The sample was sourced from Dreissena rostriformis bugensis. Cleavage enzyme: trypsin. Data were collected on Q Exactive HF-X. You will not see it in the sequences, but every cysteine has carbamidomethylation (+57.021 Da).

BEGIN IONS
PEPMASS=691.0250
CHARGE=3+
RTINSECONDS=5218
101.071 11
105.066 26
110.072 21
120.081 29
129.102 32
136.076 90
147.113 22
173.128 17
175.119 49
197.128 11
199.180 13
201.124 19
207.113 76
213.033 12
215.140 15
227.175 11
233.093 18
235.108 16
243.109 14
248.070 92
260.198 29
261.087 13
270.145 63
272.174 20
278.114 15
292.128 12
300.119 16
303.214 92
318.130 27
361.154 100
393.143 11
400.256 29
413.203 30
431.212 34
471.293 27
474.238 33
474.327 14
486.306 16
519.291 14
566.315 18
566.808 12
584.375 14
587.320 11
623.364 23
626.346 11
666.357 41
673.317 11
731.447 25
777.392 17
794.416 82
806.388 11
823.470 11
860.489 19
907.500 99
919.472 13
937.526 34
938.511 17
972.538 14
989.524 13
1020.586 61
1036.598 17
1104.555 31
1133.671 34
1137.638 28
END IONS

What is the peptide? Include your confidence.
SFGGQAGTDITVNSIHTLPR (confidence 0.99)

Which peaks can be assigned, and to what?
  101.071 imm(Q)
  110.072 imm(H)
  120.081 imm(F)
  175.119 y1
  207.113 a2
  235.108 b2
  272.174 y2
  292.128 b3
  486.306 y4
  623.364 y5
  823.470 y7
  937.526 y8
  1036.598 y9
  1137.638 y10
Apparently also in the isolation window: SCLLLQFTDKR, 2+, precursor 690.87. Ions: b2 248.070, y2 303.214, b3 361.154, b4 474.238, y4 519.291, b5 587.320, y5 666.357, y6 794.416, y7 907.500, y8 1020.586, y9 1133.671